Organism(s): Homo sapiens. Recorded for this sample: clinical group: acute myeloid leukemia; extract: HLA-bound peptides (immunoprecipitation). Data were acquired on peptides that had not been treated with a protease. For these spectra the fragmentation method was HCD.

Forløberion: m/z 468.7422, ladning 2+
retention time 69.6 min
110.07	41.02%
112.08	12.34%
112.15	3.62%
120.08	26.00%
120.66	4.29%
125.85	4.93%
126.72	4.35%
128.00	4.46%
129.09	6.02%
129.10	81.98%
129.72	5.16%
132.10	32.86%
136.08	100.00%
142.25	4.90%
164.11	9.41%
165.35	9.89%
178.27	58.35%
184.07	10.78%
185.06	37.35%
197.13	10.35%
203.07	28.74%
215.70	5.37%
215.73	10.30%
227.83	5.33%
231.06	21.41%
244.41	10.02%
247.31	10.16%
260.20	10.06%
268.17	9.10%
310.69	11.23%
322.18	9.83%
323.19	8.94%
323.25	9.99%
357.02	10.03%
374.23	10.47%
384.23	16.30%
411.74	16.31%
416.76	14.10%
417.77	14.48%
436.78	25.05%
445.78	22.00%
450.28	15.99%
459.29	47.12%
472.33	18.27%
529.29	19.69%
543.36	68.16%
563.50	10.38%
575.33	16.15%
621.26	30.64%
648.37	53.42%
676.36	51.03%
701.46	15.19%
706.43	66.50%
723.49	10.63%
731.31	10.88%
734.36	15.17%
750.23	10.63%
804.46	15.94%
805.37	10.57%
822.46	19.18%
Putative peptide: DDYARIAL
Reliability: 0.99
Theoretical neutral mass: 935.4712 Da
Precursor mass error: -1.5 ppm
Matched intensity: 31%
Organism: Homo sapiens
Observed mass: 935.470 Da
Stretches of unproven order: none
Assigned peaks:
132.10: y1
136.08: Y immonium
203.07: a2
231.06: b2
472.33: y4
543.36: y5
621.26: b5
706.43: y6
734.36: b6
805.37: b7